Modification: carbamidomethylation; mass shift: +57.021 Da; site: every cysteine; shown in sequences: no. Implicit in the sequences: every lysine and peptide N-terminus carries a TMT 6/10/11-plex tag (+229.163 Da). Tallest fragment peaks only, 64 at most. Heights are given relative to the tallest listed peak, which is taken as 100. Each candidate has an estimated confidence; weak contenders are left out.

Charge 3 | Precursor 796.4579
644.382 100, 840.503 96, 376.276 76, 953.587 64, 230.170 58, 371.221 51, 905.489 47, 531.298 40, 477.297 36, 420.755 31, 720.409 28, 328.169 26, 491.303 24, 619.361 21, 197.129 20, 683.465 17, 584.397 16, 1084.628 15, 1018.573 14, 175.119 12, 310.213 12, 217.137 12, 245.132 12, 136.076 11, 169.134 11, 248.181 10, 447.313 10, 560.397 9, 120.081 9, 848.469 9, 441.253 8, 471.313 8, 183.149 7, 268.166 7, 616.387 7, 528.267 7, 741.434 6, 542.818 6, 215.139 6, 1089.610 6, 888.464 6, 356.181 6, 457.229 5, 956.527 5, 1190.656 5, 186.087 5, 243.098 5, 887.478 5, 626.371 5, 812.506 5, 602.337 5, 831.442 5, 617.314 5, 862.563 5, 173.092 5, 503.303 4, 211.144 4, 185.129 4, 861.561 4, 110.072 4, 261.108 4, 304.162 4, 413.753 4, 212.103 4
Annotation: 376.276 y(1) +K | 491.303 y(2) +D | 619.361 y(3) +Q | 720.409 y(4) +T | 848.469 y(5) +Q | 905.489 y(6) +G | 1018.573 y(7) +L | 1089.610 y(8) +A | 1190.656 y(9) +T | 531.298 b(3) +TAE | 644.382 b(4) +I | 741.434 b(5) +P | 840.503 b(6) +V | 953.587 b(7) +L | 1084.628 b(8) +M | 602.337 y(3)-NH3 | 831.442 y(5)-NH3 | 887.478 y(6)-H2O | 888.464 y(6)-NH3 | 626.371 b(4)-H2O | 503.303 a(3) | 616.387 a(4) | 812.506 a(6) | 169.134 internal PV-CO | 173.092 internal TA | 183.149 internal IP-CO | 185.129 internal AL | 186.087 internal GQ | 197.129 internal PV | 211.144 internal IP | 215.139 internal LT | 217.137 internal LM-CO | 245.132 internal LM | 310.213 internal IPV | 441.253 internal PVLM | 230.170 tag ion
Suggested sequence: TAEIPVLMLTALGQTQDK 99%
Molecular formula: C100[13C]8H185N23[15N]2O32S | Mass error: -1.2 ppm | Intensity explained: 70% | Bond coverage: 15 of 17 | Protein: DNA-binding dual master transcriptional regulator RpaA (rpaA, Q31S42) | Protein positions: 74-91 | Organism: Synechococcus elongatus | Order taken from the database: T1-E3

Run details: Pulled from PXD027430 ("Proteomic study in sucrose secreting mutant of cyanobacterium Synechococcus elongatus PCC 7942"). Species sampled: Synechococcus elongatus PCC 7942 = FACHB-805. The sample: strain: PCC 7942. The digesting enzyme was trypsin. Mass spectrometer used: Q Exactive HF.